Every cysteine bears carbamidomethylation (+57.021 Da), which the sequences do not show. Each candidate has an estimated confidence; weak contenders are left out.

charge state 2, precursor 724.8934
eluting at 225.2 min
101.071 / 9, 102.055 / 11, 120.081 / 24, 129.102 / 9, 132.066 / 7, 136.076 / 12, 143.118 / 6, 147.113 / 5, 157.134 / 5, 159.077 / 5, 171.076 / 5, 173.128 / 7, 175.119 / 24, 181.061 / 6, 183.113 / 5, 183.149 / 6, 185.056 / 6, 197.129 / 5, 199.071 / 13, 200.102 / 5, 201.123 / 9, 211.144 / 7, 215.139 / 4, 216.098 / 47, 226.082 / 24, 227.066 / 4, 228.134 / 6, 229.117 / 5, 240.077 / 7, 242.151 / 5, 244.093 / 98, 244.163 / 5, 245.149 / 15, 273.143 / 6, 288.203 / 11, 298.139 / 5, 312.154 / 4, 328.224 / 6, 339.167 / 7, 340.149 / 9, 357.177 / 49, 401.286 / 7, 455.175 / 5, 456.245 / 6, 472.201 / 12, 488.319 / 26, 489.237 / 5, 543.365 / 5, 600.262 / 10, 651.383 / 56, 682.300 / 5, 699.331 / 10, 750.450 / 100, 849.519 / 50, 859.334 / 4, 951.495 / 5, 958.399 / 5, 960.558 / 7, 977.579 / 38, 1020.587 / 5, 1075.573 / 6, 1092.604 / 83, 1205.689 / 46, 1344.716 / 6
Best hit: NELDQVVYSLLR (secure, 99%)
Molecular formula: C64H105N17O21
Precursor mass error: +3.6 ppm
Cleavages seen: 10 of 11
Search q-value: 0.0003
Measured neutral mass: 1447.772 Da
Peaks accounted for:
101.071 / 9 <Q immonium>, 102.055 / 11 <E immonium>, 120.081 / 24 <?>, 129.102 / 9 <?>, 132.066 / 7 <?>, 136.076 / 12 <Y immonium>, 143.118 / 6 <?>, 147.113 / 5 <?>, 157.134 / 5 <?>, 159.077 / 5 <?>, 171.076 / 5 <?>, 173.128 / 7 <int. SL-28>, 175.119 / 24 <y1>, 181.061 / 6 <?>, 183.113 / 5 <int. SL-18>, 183.149 / 6 <?>, 185.056 / 6 <?>, 197.129 / 5 <?>, 199.071 / 13 <?>, 200.102 / 5 <?>, 201.123 / 9 <int. SL>, 211.144 / 7 <?>, 215.139 / 4 <?>, 216.098 / 47 <a2>, 226.082 / 24 <b2-18>, 227.066 / 4 <b2-17>, 228.134 / 6 <int. QV>, 229.117 / 5 <int. LD>, 240.077 / 7 <?>, 242.151 / 5 <?>, 244.093 / 98 <b2>, 244.163 / 5 <?>, 245.149 / 15 <?>, 273.143 / 6 <?>, 288.203 / 11 <y2>, 298.139 / 5 <?>, 312.154 / 4 <?>, 328.224 / 6 <?>, 339.167 / 7 <b3-18>, 340.149 / 9 <b3-17>, 357.177 / 49 <b3>, 401.286 / 7 <y3>, 455.175 / 5 <b4-17>, 456.245 / 6 <int. LDQV>, 472.201 / 12 <b4>, 488.319 / 26 <y4>, 489.237 / 5 <?>, 543.365 / 5 <?>, 600.262 / 10 <b5>, 651.383 / 56 <y5>, 682.300 / 5 <b6-17>, 699.331 / 10 <b6>, 750.450 / 100 <y6>, 849.519 / 50 <y7>, 859.334 / 4 <?>, 951.495 / 5 <?>, 958.399 / 5 <?>, 960.558 / 7 <y8-17>, 977.579 / 38 <y8>, 1020.587 / 5 <?>, 1075.573 / 6 <y9-17>, 1092.604 / 83 <y9>, 1205.689 / 46 <y10>, 1344.716 / 6 <?>

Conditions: Cleaved with trypsin. The mass spectrometer used was Q Exactive, with HCD as the fragmentation method.